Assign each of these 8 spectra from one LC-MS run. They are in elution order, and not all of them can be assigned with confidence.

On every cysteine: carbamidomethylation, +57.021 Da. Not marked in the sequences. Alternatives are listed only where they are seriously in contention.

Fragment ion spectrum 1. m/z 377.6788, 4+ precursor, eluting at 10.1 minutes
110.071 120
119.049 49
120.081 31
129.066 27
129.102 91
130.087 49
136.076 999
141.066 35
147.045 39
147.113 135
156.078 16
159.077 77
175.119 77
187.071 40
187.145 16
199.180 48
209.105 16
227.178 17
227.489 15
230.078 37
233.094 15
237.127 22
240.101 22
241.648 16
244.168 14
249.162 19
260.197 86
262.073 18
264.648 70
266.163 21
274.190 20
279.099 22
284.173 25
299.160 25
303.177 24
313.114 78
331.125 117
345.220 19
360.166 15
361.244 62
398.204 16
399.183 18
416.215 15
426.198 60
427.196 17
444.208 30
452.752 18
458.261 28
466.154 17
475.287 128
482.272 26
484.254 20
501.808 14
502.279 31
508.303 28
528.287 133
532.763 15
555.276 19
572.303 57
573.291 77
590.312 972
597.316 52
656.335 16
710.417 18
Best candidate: GEEQCGHLIEAHK
Reliability: high
Chemical formula: C62H98N20O22S
Calculated monoisotopic mass: 1506.6885 Da
Intensity explained: 14%
Cleavages seen: 8 of 12
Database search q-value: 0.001
Ions assigned:
147.113 → y1
110.071 → imm H
129.102 → y1-H2O
159.077 → a2
130.087 → y1-NH3
187.071 → b2
284.173 → y2
266.163 → y2-H2O
484.254 → y4
452.752 → y8++
710.417 → y6
398.204 → y10+++
532.763 → y9++

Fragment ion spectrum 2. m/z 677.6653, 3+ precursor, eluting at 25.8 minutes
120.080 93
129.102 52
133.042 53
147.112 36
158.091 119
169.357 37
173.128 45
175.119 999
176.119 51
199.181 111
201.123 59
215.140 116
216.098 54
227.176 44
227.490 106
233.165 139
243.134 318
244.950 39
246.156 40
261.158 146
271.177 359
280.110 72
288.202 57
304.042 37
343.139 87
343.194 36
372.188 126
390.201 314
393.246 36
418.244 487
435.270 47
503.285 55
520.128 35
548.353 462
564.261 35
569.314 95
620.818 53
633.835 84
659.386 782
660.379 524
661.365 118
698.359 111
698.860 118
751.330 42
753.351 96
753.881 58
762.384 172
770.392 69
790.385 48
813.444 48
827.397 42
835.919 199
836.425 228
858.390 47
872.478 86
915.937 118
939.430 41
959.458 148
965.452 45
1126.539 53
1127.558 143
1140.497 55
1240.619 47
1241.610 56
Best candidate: LSCFQEEAPRPHYQLR
Reliability: very high
Chemical formula: C89H135N27O26S
Calculated monoisotopic mass: 2029.9792 Da
Intensity explained: 38%
Cleavages seen: 10 of 15
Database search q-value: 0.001
Ions assigned:
175.119 → y1
271.177 → y2-NH3
836.425 → y13++ iso1
835.919 → y13++
762.384 → y12++
959.458 → y15++
158.091 → y1-NH3
698.860 → y11++ iso1
915.937 → y14++
698.359 → y11++
569.314 → y9++
120.080 → imm F
343.139 → b3-H2O
633.835 → y10++
201.123 → b2
753.881 → y12-NH3++
288.202 → y2
133.042 → imm C(cam)
813.444 → y6
173.128 → a2
827.397 → y13-NH3++

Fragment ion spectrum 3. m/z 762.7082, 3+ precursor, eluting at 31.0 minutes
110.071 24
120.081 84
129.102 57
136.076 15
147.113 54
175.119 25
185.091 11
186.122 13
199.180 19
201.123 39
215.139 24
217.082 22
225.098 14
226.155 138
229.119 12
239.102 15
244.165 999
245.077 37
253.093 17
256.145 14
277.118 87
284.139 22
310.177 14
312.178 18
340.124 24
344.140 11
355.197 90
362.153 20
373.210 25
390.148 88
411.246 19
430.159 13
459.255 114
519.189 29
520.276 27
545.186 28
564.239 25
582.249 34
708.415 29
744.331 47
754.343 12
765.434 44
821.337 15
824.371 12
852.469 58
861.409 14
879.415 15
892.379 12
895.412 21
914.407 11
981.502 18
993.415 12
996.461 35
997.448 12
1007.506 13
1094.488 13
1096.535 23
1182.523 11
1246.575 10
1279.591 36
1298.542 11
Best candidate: EISHDPSLKPWTASYDPGSAK
Reliability: high
Chemical formula: C102H152N26O34
Calculated monoisotopic mass: 2285.0964 Da
Intensity explained: 19%
Cleavages seen: 9 of 20
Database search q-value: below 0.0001
Ions assigned:
459.255 → y5
129.102 → y1-H2O
147.113 → y1
201.123 → y2-NH3
1279.591 → y12
996.461 → y10
582.249 → b5
564.239 → b5-H2O
110.071 → imm H
215.139 → a2
895.412 → y9
136.076 → imm Y
879.415 → b8
861.409 → b8-H2O
1007.506 → b9
824.371 → y8
1182.523 → y11

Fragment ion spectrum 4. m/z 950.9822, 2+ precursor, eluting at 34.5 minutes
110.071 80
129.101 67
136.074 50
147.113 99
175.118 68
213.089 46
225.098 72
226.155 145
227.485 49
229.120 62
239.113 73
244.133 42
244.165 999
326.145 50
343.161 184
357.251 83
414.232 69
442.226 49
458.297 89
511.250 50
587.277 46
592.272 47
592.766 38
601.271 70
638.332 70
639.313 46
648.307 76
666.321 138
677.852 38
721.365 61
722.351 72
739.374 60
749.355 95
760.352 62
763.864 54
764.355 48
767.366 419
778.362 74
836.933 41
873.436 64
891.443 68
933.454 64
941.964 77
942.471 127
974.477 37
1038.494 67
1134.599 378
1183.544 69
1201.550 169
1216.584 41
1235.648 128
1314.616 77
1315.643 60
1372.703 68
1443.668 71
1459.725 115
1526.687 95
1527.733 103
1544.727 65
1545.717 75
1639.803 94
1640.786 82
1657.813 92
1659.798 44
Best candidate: LDNVSHTPSSYIETLPK
Reliability: very high
Chemical formula: C84H133N21O29
Calculated monoisotopic mass: 1899.9578 Da
Intensity explained: 84%
Cleavages seen: 13 of 16
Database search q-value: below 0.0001
Ions assigned:
244.165 → y2
767.366 → b7
1134.599 → y10
343.161 → b3
1201.550 → b11
226.155 → y2-H2O
666.321 → b6
1235.648 → y11
942.471 → p-NH3++
1459.725 → y13
147.113 → y1
1526.687 → b14-H2O
749.355 → b7-H2O
1639.803 → b15-H2O
1657.813 → b15
458.297 → y4
357.251 → y3
1640.786 → b15-NH3
110.071 → imm H
1314.616 → b12
941.964 → p-H2O++
648.307 → b6-H2O
239.113 → int(HT)
722.351 → b13++
225.098 → int(SH)
1443.668 → b13
601.271 → b11++
1183.544 → b11-H2O
414.232 → a4
1372.703 → y12
129.101 → y1-H2O
1038.494 → b10
1544.727 → b14
933.454 → b9-H2O
229.120 → b2
721.365 → y13-H2O++
739.374 → a7
763.864 → b14-H2O++
511.250 → b5-H2O
136.074 → imm Y
326.145 → int(SHT)
442.226 → b4
764.355 → b14-NH3++
592.272 → b11-H2O++
836.933 → y15++
677.852 → y12-H2O++
592.766 → b11-NH3++

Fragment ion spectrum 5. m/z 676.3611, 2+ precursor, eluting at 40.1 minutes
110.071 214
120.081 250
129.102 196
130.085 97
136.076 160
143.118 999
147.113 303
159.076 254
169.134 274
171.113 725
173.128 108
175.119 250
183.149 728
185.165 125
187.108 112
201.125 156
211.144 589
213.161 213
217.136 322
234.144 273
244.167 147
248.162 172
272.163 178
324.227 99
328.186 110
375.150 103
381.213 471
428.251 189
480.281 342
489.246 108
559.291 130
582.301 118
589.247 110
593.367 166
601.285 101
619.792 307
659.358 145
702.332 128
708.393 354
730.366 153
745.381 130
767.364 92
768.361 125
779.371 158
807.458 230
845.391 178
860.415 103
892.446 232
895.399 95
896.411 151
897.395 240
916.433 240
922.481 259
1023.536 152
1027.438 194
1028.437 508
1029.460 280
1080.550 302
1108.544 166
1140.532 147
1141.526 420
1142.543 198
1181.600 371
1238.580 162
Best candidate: AVTGTDVDIVFSK
Reliability: very high
Chemical formula: C60H98N14O21
Calculated monoisotopic mass: 1350.7031 Da
Intensity explained: 41%
Cleavages seen: 11 of 12
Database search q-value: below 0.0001
Ions assigned:
143.118 → a2
171.113 → b2
381.213 → y3
1181.600 → y11
708.393 → y6
480.281 → y4
147.113 → y1
1080.550 → y10
234.144 → y2
922.481 → y8
120.081 → imm F
807.458 → y7
129.102 → y1-H2O
272.163 → b3
593.367 → y5
1023.536 → y9
244.167 → a3
582.301 → y11-H2O++
328.186 → int(VDI)
375.150 → int(TGTD)
130.085 → y1-NH3

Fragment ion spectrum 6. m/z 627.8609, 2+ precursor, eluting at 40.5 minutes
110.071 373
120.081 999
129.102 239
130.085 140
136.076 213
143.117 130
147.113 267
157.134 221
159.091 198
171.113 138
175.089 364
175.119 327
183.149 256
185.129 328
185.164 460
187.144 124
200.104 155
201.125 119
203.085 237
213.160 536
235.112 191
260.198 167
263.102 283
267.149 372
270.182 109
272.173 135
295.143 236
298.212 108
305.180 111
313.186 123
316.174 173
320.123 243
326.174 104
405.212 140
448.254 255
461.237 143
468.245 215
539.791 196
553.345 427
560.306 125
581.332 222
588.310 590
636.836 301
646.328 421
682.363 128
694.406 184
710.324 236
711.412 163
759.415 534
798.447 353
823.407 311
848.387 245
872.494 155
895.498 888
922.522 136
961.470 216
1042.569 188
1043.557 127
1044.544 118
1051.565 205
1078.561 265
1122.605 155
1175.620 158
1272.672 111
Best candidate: VLFPSGTPLPAR
Reliability: very high
Chemical formula: C59H95N15O15
Calculated monoisotopic mass: 1253.7132 Da
Intensity explained: 29%
Cleavages seen: 6 of 11
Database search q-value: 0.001
Ions assigned:
120.081 → imm F
895.498 → y9
213.160 → b2
185.164 → a2
553.345 → y5
798.447 → y8
175.119 → y1
448.254 → y9++
1042.569 → y10
711.412 → y7

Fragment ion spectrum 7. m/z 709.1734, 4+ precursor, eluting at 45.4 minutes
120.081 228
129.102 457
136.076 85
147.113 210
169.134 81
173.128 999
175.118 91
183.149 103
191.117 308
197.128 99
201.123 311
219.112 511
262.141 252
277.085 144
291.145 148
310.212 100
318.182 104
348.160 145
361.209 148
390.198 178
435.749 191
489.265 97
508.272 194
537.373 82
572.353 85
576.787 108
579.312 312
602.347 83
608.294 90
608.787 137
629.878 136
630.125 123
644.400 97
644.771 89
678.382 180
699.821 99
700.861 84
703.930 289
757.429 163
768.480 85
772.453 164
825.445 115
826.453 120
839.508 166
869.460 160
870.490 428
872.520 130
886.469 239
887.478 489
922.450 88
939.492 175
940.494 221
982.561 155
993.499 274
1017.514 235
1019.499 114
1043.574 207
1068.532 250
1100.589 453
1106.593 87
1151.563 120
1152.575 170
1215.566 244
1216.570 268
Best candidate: AFVPLKGGSDTLIKPVLVKPEGVLVEK
Reliability: low
Ions assigned:
219.112 → b2
129.102 → y1-H2O
870.490 → y8
191.117 → a2
703.930 → y13++
120.081 → imm F
147.113 → y1
435.749 → y8++
839.508 → y24+++
629.878 → y24++++
872.520 → y25+++
630.125 → y24++++ iso1
318.182 → b3
310.212 → int(VPL)
644.400 → y6
537.373 → int(PVLVK)

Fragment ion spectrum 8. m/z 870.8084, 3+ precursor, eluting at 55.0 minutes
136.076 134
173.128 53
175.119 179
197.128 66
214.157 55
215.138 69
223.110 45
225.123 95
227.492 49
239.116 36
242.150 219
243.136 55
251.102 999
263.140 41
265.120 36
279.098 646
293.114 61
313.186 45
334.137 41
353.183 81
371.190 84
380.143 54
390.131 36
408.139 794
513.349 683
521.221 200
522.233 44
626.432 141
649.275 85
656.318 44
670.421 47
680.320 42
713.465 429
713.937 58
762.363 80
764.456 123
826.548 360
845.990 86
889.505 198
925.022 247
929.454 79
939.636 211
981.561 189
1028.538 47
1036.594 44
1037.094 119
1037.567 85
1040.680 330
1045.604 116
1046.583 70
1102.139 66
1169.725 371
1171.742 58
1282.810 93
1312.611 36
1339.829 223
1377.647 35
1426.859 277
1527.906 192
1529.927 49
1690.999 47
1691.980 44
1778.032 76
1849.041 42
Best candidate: DYELQLASYTSGLETLLSIPIKR
Reliability: very high
Chemical formula: C118H192N28O38
Calculated monoisotopic mass: 2609.3952 Da
Intensity explained: 87%
Cleavages seen: 19 of 22
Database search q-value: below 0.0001
Ions assigned:
251.102 → a2
408.139 → b3
513.349 → y4
279.098 → b2
713.465 → y6
1169.725 → y10
826.548 → y7
1040.680 → y9
1426.859 → y13
925.022 → y17++
1339.829 → y12
242.150 → int(LQ)
939.636 → y8
521.221 → b4
889.505 → y16++
1527.906 → y14
981.561 → y18++
175.119 → y1
626.432 → y5
136.076 → imm Y
764.456 → y14++
1037.094 → y19-NH3++
1045.604 → y19++
1282.810 → y11
845.990 → y15++
649.275 → b5
371.190 → int(ELQ)
353.183 → int(ELQ-H2O)
762.363 → b6
215.138 → int(TL)
197.128 → int(TL-H2O)
1102.139 → y20++
293.114 → int(YE)
713.937 → y13++
380.143 → a3
670.421 → y12++
313.186 → int(QLA)
1036.594 → y19-H2O++
1849.041 → y17
265.120 → int(YT)
390.131 → b3-H2O

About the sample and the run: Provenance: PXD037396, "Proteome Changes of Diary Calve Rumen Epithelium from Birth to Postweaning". Sample source (organism): Bos taurus. Experimental condition: strain: Holstein; material: rumen epithelium. Digestion: trypsin. Peptides were fragmented with HCD and the spectra were recorded on Q Exactive HF.